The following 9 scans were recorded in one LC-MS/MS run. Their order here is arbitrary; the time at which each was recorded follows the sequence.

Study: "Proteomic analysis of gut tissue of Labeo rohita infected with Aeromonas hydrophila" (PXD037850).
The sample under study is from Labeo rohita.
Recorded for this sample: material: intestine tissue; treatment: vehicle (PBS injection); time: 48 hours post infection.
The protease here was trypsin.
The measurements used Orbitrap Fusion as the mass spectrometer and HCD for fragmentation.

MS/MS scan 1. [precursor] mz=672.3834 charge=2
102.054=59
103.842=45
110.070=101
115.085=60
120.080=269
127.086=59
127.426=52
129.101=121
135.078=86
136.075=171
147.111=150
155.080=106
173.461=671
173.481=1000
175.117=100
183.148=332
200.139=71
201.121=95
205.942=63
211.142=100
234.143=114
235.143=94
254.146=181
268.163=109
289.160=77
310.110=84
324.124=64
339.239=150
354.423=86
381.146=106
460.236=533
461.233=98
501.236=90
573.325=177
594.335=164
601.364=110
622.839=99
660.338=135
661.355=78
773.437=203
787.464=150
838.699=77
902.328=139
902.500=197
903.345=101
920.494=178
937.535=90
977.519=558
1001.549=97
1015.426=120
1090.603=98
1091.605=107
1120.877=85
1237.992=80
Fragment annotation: 102.054 immonium E | 120.080 immonium F | 129.101 a2+ | 147.111 y1+ | 234.143 y2+ | 254.146 b3+ | 268.163 internal GPL | 460.236 y4+ | 573.325 y5+ | 594.335 y11++ | 622.839 y12++ | 660.338 y6+ | 773.437 y7+ | 902.500 y8-H2O+ | 920.494 y8+ | 977.519 y9+ | 1090.603 y10+ | 1091.605 y10+ isotope
Hits: {"VGPLGFLSLPESK": "99%"}
Recorded at 87.2 min

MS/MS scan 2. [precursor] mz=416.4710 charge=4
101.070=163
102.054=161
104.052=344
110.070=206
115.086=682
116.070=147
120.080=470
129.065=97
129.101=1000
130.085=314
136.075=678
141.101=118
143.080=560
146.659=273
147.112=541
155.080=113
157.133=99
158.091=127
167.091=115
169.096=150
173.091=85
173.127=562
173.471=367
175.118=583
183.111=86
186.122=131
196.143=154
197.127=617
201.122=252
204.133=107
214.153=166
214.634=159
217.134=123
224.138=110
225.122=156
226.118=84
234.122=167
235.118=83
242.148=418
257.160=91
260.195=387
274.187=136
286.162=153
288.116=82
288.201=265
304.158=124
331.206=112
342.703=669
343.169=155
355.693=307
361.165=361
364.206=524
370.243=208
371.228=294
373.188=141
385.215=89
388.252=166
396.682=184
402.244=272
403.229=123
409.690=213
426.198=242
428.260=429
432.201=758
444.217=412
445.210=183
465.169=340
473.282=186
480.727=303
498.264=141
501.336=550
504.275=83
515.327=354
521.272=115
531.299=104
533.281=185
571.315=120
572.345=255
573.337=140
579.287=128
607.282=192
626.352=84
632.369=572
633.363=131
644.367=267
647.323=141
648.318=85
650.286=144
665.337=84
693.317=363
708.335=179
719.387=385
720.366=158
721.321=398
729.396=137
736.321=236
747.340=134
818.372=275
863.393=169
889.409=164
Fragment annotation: 101.070 immonium Q | 104.052 immonium M | 110.070 immonium H | 115.086 a2+ | 129.101 y1-H2O+ | 130.085 y1-NH3+ | 143.080 b2+ | 147.112 y1+ | 186.122 a3+ | 257.160 internal AGK | 260.195 y2+ | 370.243 y3-H2O+ | 371.228 y3-NH3+ | 373.188 internal MLQ | 388.252 y3+ | 432.201 b9++ | 465.169 internal PHDD | 480.727 b10++ | 501.336 y4+ | 632.369 y5+ | 863.393 b9+
Hits: {"AAAGKPHDDPAMLQLK": "99%"}
Recorded at 35.6 min

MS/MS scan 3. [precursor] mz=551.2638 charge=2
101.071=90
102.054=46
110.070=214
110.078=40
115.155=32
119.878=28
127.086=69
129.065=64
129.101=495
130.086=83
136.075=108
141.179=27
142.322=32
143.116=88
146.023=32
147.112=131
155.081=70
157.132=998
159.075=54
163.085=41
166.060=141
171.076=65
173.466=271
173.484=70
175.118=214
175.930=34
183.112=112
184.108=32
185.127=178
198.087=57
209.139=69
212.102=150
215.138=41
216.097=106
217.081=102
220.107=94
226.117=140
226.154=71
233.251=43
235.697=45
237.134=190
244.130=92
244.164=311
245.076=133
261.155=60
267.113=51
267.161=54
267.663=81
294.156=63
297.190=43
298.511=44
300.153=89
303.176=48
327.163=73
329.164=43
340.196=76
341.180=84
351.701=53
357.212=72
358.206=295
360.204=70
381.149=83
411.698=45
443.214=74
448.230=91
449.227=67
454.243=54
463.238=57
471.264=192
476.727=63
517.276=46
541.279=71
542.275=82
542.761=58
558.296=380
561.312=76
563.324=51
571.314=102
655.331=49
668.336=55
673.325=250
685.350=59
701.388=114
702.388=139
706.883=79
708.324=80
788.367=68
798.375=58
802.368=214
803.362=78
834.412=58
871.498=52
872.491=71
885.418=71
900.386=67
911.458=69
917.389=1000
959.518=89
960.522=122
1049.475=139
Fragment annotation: 101.071 immonium Q | 102.054 immonium E | 157.132 a2+ | 175.118 y1+ | 185.127 b2+ | 300.153 b3+ | 303.176 y2+ | 471.264 y4+ | 558.296 y5+ | 673.325 y6+ | 802.368 y7+ | 917.389 y8+
Hits: {"AIDEDSPAQR": "99%"}
Recorded at 25.4 min

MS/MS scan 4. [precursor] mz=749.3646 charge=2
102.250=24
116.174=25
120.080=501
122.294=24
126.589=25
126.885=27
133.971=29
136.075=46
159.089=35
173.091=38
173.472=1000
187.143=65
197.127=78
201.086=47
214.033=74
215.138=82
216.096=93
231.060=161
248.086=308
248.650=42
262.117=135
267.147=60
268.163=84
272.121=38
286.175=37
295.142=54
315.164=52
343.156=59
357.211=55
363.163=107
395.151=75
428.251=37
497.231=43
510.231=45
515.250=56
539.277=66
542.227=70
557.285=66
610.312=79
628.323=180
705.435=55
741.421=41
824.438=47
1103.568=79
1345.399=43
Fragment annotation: 120.080 immonium F | 173.091 internal TA | 187.143 a2+ | 197.127 b2-H2O+ | 201.086 internal AE | 215.138 b2+ | 216.096 internal TN | 231.060 y2-NH3+ | 248.086 y2+ | 262.117 internal NF | 267.147 internal FF-CO | 268.163 b3-H2O+ | 272.121 internal AAE | 286.175 b3+ | 295.142 internal FF | 315.164 internal TAAA | 343.156 internal AAAE | 357.211 b4+ | 363.163 internal TNF | 395.151 y3+ | 428.251 b5+ | 510.231 internal TNFF | 539.277 b6-H2O+ | 542.227 y4+ | 557.285 b6+ | 610.312 b7-H2O+ | 628.323 b7+ | 741.421 b8+ | 824.438 b9-H2O+ | 1103.568 b11+
Hits: {"LTAAAEAITNFFND": "99%"}
Recorded at 98.7 min

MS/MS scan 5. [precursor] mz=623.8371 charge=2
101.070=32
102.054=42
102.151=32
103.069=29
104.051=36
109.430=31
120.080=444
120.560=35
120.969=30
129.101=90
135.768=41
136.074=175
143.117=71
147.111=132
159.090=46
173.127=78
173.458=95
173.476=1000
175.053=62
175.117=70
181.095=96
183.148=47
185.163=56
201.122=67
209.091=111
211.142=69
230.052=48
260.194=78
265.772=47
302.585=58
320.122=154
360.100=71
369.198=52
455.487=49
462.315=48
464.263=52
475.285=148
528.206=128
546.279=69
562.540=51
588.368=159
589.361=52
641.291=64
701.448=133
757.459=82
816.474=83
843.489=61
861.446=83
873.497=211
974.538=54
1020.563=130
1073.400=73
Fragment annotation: 101.070 immonium Q | 102.054 a1+ | 120.080 immonium F | 129.101 y1-H2O+ | 147.111 y1+ | 209.091 b2-H2O+ | 260.194 y2+ | 320.122 internal FGD | 475.285 y4+ | 528.206 b5-H2O+ | 588.368 y5+ | 641.291 b6-H2O+ | 701.448 y6+ | 816.474 y7+ | 873.497 y8+ | 1020.563 y9+
Hits: {"EPFGDILSQLK": "99%"}
Recorded at 86.8 min

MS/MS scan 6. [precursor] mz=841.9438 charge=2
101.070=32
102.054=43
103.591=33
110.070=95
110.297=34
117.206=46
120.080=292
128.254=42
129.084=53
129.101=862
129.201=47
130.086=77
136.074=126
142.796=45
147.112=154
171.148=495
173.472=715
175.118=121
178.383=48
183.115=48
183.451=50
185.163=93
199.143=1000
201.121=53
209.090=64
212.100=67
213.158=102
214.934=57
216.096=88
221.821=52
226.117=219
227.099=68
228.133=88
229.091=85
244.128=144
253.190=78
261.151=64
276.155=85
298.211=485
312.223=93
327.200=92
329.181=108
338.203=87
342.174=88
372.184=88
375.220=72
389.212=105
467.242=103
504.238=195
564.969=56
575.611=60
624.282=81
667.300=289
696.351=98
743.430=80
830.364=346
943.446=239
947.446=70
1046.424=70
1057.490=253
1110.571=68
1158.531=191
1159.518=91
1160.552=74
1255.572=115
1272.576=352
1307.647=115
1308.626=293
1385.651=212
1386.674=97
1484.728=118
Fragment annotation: 101.070 immonium Q | 129.101 y1-H2O+ | 130.086 y1-NH3+ | 136.074 immonium Y | 147.112 y1+ | 171.148 a2+ | 185.163 internal VL-CO | 199.143 b2+ | 213.158 internal VL | 216.096 internal NT | 228.133 internal LN | 244.128 y2-NH3+ | 261.151 y2+ | 298.211 b3+ | 327.200 internal VLN | 329.181 internal LNT | 372.184 y3-NH3+ | 389.212 y3+ | 504.238 y4+ | 667.300 y5+ | 830.364 y6+ | 943.446 y7+ | 1057.490 y8+ | 1158.531 y9+ | 1272.576 y10+ | 1385.651 y11+ | 1484.728 y12+
Hits: {"VVVLNTNLYYDQNK": "99%"}
Recorded at 65.5 min

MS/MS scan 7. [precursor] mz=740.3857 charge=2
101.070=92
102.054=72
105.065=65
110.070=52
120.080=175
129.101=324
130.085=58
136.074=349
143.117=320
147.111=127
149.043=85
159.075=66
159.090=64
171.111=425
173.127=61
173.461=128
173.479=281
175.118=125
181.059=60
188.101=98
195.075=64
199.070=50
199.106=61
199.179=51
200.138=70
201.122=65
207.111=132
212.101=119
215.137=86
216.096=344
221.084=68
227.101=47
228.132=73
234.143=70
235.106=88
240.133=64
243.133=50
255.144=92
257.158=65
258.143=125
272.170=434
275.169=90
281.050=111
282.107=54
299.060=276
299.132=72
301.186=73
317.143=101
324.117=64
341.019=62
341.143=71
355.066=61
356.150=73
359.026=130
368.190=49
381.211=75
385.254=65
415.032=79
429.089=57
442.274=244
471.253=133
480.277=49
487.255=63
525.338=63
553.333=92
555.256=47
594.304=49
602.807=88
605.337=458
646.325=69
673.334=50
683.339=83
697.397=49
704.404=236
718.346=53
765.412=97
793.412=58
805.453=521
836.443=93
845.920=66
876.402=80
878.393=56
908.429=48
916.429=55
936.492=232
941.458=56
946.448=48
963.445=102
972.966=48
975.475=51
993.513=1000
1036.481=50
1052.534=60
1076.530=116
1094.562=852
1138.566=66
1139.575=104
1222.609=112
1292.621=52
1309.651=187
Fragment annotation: 101.070 immonium Q | 136.074 immonium Y | 143.117 a2+ | 159.075 internal AS | 171.111 b2+ | 173.127 internal TV-CO | 175.118 y1+ | 188.101 internal SQ-CO | 201.122 internal TV | 216.096 internal SQ | 240.133 b3-H2O+ | 255.144 y2-NH3+ | 258.143 b3+ | 272.170 y2+ | 299.132 internal SQT-H2O | 317.143 internal SQT | 368.190 b4-H2O+ | 385.254 y3+ | 442.274 y4+ | 602.807 y11-H2O++ | 605.337 y5+ | 646.325 y12-H2O++ | 704.404 y6+ | 805.453 y7+ | 936.492 y8+ | 993.513 y9+ | 1094.562 y10+ | 1222.609 y11+ | 1292.621 y12-NH3+ | 1309.651 y12+
Hits: {"VASQTGMTVYGLPR": "99%"}
Recorded at 58.7 min

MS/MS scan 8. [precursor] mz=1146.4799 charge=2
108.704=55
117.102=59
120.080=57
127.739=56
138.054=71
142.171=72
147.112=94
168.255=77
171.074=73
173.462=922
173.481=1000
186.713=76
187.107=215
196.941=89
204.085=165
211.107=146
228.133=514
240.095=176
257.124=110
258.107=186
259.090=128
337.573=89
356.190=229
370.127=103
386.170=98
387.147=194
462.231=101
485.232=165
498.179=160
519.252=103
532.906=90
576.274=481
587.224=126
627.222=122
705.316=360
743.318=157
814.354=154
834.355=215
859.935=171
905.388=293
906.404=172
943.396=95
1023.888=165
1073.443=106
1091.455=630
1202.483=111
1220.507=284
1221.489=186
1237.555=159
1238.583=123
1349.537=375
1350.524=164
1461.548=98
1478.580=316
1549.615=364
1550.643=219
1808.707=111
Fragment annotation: 147.112 y1+ | 211.107 b2-NH3+ | 228.133 b2+ | 240.095 internal QE-H2O | 257.124 internal QQ | 258.107 internal QE | 259.090 internal EE | 356.190 b3+ | 387.147 internal QEE | 462.231 y3+ | 485.232 b4+ | 519.252 y4+ | 576.274 y5+ | 705.316 y6+ | 743.318 b6+ | 814.354 b7+ | 834.355 y7+ | 905.388 y8+ | 943.396 b8+ | 1073.443 y10-H2O+ | 1091.455 y10+ | 1202.483 y11-H2O+ | 1220.507 y11+ | 1349.537 y12+ | 1461.548 y13-NH3+ | 1478.580 y13+ | 1549.615 y14+
Hits: {"VQQEEEAEEEGEAEEGGWEK": "99%"}
Recorded at 51.7 min

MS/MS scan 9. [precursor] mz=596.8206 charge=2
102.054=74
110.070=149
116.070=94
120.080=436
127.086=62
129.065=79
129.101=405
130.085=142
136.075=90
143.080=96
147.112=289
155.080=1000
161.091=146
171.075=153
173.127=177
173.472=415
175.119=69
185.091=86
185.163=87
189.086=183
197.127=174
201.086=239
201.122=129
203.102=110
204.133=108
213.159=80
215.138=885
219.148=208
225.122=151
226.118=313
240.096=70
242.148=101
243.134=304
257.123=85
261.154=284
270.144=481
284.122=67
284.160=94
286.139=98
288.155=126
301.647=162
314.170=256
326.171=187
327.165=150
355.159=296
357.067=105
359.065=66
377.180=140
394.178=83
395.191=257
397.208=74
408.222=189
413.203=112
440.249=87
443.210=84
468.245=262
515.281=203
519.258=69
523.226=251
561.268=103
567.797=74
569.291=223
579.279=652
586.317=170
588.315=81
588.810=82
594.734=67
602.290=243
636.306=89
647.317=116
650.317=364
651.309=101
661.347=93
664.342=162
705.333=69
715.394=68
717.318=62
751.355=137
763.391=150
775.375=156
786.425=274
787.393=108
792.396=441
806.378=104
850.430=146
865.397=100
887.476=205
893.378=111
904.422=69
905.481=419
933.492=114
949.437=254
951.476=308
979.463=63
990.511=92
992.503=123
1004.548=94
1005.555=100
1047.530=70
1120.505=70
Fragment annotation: 120.080 immonium F | 129.101 y1-H2O+ | 130.085 y1-NH3+ | 147.112 y1+ | 161.091 a2+ | 171.075 b2-H2O+ | 189.086 b2+ | 261.154 y2+ | 270.144 b3-H2O+ | 288.155 b3+ | 408.222 y3+ | 519.258 y4-NH3+ | 647.317 y5-NH3+ | 664.342 y5+ | 775.375 y6-NH3+ | 792.396 y6+ | 905.481 y7+ | 1004.548 y8+ | 1005.555 y8+ isotope
Hits: {"STVLQQQFNK": "99%"}
Apparently also in the isolation window: EITSLAPSTM(+15.99)K/2 at m/z 597.31, with 243.134 b2+ | 395.191 y3+ | 579.279 y5+ | 650.317 y6+ | 850.430 y8+ | 951.476 y9+
Recorded at 41.3 min